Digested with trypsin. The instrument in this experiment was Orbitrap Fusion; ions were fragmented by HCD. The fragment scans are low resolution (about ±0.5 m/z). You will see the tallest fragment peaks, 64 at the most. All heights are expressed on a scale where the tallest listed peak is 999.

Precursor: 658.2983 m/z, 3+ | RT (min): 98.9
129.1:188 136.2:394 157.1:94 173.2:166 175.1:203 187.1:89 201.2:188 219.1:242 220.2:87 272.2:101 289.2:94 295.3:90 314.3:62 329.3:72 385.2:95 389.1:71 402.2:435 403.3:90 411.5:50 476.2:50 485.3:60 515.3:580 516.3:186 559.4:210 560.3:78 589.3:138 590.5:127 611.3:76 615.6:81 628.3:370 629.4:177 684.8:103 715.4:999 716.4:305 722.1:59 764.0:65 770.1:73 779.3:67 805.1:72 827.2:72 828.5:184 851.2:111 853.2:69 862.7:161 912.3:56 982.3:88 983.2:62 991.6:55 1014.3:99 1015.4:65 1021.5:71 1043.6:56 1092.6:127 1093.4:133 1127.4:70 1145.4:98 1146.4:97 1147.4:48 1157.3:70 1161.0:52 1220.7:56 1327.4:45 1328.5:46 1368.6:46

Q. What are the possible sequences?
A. RDPCSVGMDCRPICQHR
Reliability: strong, 90%

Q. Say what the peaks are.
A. 175.1 (y1), 1127.4 (y9), 272.2 (b2), 559.4 (b5), 715.4 (b7), 1220.7 (b11), 295.3 (y2-NH3), 129.1 (a1), 157.1 (y1-H2O or y2 2+), 560.3 (b5 isotope), 716.4 (b7 isotope)